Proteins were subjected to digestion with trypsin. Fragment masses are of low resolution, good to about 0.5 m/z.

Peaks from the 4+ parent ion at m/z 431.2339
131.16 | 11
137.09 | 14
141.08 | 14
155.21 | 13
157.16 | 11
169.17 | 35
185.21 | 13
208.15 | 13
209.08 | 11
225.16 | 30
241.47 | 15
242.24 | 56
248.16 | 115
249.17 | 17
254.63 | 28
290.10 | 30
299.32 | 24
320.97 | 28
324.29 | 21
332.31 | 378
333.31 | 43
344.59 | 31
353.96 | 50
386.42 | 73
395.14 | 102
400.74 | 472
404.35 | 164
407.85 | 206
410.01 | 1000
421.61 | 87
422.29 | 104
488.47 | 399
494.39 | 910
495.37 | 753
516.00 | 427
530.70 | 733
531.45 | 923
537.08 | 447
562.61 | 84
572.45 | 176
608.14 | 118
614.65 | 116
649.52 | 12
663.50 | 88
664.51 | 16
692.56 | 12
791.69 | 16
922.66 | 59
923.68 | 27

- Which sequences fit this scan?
  LQEHAIVMHPAPVNR(+10.01) - very high

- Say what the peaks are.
  225.16: b2-NH3, 242.24: b2, 248.16: y4²⁺, 254.63: b4²⁺, 290.10: b5²⁺, 299.32: y2, 332.31: y6²⁺, 344.59: y9³⁺, 386.42: b10³⁺, 400.74: y7²⁺, 410.01: b11³⁺, 494.39: y13³⁺, 516.00: y9²⁺, 530.70: b9²⁺, 537.08: y14³⁺, 572.45: y10²⁺, 608.14: y11²⁺, 614.65: b11²⁺, 663.50: y6, 664.51: y6 iso1, 922.66: b8, 923.68: b8 iso1